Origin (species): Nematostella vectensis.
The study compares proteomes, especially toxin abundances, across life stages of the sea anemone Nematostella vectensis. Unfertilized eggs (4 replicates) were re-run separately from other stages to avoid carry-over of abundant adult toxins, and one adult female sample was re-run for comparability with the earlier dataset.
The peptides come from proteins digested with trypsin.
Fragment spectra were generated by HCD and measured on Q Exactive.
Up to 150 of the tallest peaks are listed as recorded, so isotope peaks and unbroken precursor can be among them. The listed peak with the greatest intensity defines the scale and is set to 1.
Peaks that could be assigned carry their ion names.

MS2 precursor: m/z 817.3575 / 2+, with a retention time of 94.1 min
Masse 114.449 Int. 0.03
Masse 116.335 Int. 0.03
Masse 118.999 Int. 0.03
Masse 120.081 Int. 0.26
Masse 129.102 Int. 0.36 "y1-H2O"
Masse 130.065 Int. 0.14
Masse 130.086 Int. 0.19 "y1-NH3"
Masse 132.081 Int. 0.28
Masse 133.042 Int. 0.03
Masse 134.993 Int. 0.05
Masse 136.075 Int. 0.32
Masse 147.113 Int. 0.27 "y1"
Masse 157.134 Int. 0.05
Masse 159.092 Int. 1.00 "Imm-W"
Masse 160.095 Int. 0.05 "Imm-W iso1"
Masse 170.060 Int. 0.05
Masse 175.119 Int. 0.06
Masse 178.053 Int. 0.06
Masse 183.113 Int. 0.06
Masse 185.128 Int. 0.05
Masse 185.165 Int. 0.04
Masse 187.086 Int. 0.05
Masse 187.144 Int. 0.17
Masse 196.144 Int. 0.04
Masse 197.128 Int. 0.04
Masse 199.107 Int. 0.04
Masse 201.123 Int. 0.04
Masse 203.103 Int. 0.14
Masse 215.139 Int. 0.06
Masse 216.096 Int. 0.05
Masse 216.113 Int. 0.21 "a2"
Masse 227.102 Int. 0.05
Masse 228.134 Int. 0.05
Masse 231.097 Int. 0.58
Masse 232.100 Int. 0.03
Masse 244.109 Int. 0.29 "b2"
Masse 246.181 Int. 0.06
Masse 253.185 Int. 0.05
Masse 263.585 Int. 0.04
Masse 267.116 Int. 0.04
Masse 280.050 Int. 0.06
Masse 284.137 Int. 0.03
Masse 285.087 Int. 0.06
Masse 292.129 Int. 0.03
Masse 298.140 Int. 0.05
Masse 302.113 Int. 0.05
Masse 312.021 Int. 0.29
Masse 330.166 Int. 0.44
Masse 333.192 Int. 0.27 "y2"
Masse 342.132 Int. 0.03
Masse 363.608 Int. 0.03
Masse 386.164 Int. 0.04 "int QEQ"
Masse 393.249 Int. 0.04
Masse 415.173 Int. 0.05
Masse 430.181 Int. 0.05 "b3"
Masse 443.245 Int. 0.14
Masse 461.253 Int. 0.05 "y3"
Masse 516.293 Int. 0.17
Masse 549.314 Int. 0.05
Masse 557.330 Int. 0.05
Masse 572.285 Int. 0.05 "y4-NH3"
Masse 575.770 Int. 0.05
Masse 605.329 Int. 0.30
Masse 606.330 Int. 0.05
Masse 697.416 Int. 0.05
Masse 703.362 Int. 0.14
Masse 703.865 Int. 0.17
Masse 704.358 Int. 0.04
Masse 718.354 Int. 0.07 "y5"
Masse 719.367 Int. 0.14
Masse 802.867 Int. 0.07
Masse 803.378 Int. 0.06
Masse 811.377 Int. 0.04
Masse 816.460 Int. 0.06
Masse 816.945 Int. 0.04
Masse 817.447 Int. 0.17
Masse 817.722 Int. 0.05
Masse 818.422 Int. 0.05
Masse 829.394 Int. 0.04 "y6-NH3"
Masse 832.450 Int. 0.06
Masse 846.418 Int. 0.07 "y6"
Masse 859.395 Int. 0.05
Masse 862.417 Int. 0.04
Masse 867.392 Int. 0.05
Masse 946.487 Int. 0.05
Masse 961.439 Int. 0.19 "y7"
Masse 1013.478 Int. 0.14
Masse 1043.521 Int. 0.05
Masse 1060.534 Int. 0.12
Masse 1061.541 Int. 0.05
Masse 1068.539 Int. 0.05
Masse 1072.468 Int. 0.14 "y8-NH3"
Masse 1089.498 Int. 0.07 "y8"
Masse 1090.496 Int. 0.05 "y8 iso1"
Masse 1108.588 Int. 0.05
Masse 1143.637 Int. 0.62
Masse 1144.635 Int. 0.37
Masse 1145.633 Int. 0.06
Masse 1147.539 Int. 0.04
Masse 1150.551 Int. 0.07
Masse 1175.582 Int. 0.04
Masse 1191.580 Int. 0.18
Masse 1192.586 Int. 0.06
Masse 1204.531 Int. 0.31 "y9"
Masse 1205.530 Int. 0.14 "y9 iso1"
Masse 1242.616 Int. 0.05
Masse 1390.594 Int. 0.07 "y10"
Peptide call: GWWDQDQEQQWK (confidence 99%)
Molecular formula: C74H96N20O23 | Precursor mass error: +2.9 ppm | Matched intensity: 33% | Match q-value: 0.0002 | Source protein: 2-oxoisovalerate dehydrogenase subunit alpha (NEMVEDRAFT_v1g183894, A7RZV6) | Residues: 370-381 | Measured neutral mass: 1632.700 Da